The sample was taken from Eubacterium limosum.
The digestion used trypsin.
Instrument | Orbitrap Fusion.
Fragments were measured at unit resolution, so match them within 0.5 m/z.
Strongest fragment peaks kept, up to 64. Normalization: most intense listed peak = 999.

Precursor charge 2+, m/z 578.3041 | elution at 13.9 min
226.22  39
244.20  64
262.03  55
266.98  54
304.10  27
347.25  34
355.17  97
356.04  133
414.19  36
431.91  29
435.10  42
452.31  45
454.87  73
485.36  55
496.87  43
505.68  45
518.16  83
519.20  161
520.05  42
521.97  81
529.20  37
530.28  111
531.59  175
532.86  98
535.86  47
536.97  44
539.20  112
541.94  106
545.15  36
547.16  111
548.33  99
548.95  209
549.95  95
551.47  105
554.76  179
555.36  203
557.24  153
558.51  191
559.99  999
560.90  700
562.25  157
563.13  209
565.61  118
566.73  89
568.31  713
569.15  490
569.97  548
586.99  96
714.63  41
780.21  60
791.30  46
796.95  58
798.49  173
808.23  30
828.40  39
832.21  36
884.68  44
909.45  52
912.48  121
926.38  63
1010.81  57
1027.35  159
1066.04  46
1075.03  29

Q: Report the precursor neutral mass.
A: 1154.594 Da, from (m/z − 1.00728) × 2.

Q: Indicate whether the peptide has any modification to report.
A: No, none.

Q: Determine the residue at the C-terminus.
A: Lysine, i.e. K.

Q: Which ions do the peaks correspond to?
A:
244.20  y2
798.49  y8
926.38  y9
1027.35  y10
912.48  b9
226.22  y2-H2O
355.17  y3-H2O
356.04  y3-NH3
780.21  y8-H2O
909.45  y9-NH3

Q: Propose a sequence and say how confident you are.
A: KTQPDAAAEPK
Conf.: 0.98

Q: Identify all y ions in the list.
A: y2, y8, y9 and y10.

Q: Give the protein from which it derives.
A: Flotillin family protein (B2M23_17155, A0AAC9QX03), residues 461 to 471.